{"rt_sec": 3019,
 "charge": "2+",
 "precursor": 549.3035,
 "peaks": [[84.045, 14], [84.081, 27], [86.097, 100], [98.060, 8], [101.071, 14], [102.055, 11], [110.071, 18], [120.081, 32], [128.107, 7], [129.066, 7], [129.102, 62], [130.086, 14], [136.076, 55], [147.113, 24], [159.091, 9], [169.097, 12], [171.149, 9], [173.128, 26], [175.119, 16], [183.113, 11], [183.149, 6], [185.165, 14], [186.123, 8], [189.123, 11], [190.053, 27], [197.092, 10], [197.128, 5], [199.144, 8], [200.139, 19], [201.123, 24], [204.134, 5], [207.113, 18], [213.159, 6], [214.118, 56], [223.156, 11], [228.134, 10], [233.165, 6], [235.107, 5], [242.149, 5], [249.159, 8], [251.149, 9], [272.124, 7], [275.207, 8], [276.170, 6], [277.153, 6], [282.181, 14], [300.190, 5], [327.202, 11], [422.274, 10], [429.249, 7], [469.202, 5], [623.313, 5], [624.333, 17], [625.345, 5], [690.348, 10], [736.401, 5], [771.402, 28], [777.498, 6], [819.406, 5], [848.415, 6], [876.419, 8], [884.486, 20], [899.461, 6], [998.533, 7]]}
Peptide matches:
1) VNLFSDFKK | 99%
PTMs: none; Formula: C52H80N12O14; Calculated monoisotopic mass: 1096.5917 Da; Precursor error: +0.7 ppm; From protein: Eukaryotic translation initiation factor 3 subunit B (A0A7M7GFP2); Organism: Nasonia vitripennis; Observed mass: 1096.592 Da; Order not fixed by the main ion series: S5-D6
Explained peaks:
  84.081 Imm-K-NH3
  86.097 Imm-L/I
  120.081 Imm-F
  129.102 y(1)-H2O
  130.086 y(1)-NH3
  147.113 y(1)
  186.123 a(2)
  197.092 b(2)-NH3
  214.118 b(2)
  275.207 y(2)
  327.202 b(3)
  422.274 y(3)
  624.333 y(5)
  771.402 y(6)
  884.486 y(7)
  998.533 y(8)

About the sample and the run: Sample organism: Nasonia vitripennis. Protease for the digest: trypsin. The experiment used Q Exactive HF as its mass spectrometer.